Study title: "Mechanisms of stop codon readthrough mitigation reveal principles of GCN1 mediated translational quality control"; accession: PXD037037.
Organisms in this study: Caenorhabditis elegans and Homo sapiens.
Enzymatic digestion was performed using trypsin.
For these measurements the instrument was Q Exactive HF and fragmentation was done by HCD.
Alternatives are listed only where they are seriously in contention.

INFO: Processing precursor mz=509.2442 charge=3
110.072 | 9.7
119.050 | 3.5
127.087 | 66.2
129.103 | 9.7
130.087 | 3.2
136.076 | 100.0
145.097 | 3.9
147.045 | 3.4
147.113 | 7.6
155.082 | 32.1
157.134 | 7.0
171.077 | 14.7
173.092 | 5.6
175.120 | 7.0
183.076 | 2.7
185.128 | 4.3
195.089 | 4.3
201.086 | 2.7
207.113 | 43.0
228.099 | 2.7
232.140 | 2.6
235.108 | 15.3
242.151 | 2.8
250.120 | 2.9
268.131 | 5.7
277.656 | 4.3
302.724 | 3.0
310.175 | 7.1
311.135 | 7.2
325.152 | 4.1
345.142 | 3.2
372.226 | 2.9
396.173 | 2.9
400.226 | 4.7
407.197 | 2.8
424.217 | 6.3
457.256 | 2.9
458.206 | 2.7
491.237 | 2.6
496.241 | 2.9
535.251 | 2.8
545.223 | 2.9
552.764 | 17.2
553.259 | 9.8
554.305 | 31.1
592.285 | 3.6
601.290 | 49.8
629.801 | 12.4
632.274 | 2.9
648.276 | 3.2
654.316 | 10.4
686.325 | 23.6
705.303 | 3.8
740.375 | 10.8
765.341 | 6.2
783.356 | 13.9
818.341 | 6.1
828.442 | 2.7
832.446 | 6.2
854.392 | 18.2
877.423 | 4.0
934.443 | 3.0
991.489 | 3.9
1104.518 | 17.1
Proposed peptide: GPP[+15.9949]GPP[+15.9949]GGHGEPGPAGR, high
Molecular formula: C64H96N22O22 | Error: +2.5 ppm | Explained intensity: 50% | Bond coverage: 13 of 16 | Protein match: Nematode cuticle collagen N-terminal domain-containing protein (col-20, P91249) | Neutral mass: 1524.711 Da | Residues the ladder does not order: G1-P2, G10-E11, P14-A15
Identified fragments:
immonium H	110.072
a2	127.087
b2	155.082
int P[+15.9949]G	171.077
y1	175.120
int GH	195.089
int P[+15.9949]GG	228.099
y2	232.140
b3-H2O	250.120
b3	268.131
y6++	277.656
b4	325.152
y4	400.226
y5	457.256
y11++	496.241
b6	535.251
y12++	552.764
y6	554.305
y13-H2O++	592.285
y13++	601.290
y14++	629.801
y15++	686.325
y8	740.375
y9	877.423
y10	934.443
y12	1104.518